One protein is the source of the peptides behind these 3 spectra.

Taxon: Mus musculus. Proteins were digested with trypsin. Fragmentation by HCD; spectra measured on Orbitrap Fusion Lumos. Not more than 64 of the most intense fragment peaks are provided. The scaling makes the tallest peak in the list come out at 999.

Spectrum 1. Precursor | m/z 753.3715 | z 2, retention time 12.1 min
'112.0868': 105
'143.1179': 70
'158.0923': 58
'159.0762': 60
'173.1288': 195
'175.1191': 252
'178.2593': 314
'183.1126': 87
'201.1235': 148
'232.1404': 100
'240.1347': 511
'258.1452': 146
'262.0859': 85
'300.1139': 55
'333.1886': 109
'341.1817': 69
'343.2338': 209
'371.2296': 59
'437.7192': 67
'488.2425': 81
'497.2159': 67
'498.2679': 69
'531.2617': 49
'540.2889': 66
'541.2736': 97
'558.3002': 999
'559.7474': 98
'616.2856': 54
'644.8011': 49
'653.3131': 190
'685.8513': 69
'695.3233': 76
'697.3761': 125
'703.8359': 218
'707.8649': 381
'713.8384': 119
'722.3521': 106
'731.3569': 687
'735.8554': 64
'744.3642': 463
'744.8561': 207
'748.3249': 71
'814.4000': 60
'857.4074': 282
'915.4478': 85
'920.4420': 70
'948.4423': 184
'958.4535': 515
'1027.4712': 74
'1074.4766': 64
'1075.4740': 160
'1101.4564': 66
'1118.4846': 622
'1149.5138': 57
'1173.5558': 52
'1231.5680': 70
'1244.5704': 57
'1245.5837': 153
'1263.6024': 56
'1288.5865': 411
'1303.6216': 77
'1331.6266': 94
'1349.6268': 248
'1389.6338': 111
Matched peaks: 558.30 -> y6 | 1118.48 -> y10-17 | 958.45 -> y9-17 | 240.13 -> b3-18 | 744.36 -> parent-18(2+) | 1288.59 -> y12-17 | 857.41 -> y8-17 | 175.12 -> y1 | 703.84 -> y13(2+) | 343.23 -> a4 | 744.86 -> parent-17(2+) | 173.13 -> a2 | 653.31 -> y12(2+) | 948.44 -> b8 | 201.12 -> b2 | 258.15 -> b3 | 697.38 -> y7-17 | 1389.63 -> y13-17 | 333.19 -> y3 | 112.09 -> immonium R-17 | 232.14 -> y2 | 559.75 -> y10-17(2+) | 541.27 -> y6-17 | 1331.63 -> b13 | 183.11 -> b2-18 | 262.09 -> int(C[Carbamidomethyl]T) | 488.24 -> y9(2+) | 1303.62 -> a13 | 695.32 -> y13-17(2+) | 1231.57 -> y11-17 | 920.44 -> a8 | 437.72 -> y8(2+) | 540.29 -> y6-18 | 159.08 -> int(TG) | 371.23 -> b4 | 158.09 -> y1-17 | 616.29 -> y11-17(2+) | 1173.56 -> b11 | 531.26 -> b5 | 644.80 -> y12-17(2+)
Rank 1: VTGLC[Carbamidomethyl]TC[Carbamidomethyl]RPGATGR
ID confidence: secure

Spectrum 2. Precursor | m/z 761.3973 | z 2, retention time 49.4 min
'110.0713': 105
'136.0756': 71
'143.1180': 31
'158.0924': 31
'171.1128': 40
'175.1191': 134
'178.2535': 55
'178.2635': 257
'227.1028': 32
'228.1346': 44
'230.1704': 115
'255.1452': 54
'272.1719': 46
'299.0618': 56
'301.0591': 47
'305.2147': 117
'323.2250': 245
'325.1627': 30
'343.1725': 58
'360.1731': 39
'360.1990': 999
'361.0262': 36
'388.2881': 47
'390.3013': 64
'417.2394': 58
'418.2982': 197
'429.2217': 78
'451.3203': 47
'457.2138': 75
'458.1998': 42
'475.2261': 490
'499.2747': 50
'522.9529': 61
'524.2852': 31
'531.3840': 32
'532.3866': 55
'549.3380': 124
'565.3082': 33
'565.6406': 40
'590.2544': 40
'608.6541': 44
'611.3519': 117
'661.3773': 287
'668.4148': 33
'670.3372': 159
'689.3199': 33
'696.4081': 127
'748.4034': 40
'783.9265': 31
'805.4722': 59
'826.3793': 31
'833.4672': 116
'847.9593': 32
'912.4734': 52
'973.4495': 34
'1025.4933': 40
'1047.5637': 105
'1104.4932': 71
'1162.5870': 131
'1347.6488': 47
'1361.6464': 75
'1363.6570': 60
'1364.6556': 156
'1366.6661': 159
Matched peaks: 360.20 -> y4 | 475.23 -> y5 | 418.30 -> b1 | 175.12 -> y1 | 1162.59 -> b7 | 696.41 -> b3 | 549.34 -> b2 | 305.21 -> intact tag | 833.47 -> b4 | 1047.56 -> b6 | 110.07 -> immonium H | 1104.49 -> y10 | 390.30 -> a1 | 805.47 -> a4 | 343.17 -> y4-17 | 458.20 -> y5-17 | 590.25 -> y6 | 973.45 -> y9 | 689.32 -> y7 | 668.41 -> a3 | 826.38 -> y8 | 158.09 -> y1-17 | 524.29 -> b6(2+)
Rank 1: [TMTpro]-LMFHVDN[Deamidated]GAGR
ID confidence: secure

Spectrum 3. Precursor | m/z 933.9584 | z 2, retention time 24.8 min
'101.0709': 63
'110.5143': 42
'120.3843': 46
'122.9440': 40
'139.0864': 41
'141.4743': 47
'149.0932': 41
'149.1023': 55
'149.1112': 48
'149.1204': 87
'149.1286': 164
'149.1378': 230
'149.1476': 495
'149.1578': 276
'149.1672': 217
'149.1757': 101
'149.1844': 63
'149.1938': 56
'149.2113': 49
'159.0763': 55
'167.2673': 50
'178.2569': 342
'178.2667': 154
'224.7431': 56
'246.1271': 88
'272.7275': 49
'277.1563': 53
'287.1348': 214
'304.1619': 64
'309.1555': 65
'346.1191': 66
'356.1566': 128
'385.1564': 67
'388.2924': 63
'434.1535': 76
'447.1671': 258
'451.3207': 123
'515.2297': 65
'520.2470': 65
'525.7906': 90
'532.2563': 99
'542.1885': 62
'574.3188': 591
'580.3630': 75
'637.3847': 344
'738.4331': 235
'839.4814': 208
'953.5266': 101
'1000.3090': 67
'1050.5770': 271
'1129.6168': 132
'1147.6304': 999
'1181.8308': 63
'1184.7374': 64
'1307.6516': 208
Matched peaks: 1147.63 -> y8 | 574.32 -> y8(2+) | 637.38 -> y3 | 1050.58 -> y7 | 447.17 -> b4 | 738.43 -> y4 | 287.13 -> b3 | 839.48 -> y5 | 1307.65 -> y9 | 1129.62 -> y8-18 | 451.32 -> y1 | 953.53 -> y6 | 525.79 -> y7(2+) | 434.15 -> int(C[Carbamidomethyl]IC[Carbamidomethyl]) | 580.36 -> y2 | 346.12 -> int(GQC[Carbamidomethyl]) | 309.16 -> int(PPN) | 101.07 -> immonium Q | 159.08 -> b2
Rank 1: TGQC[Carbamidomethyl]IC[Carbamidomethyl]PPNTTGEK[TMTpro]
ID confidence: secure

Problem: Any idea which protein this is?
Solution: Laminin subunit alpha-2 (Lama2, Q60675).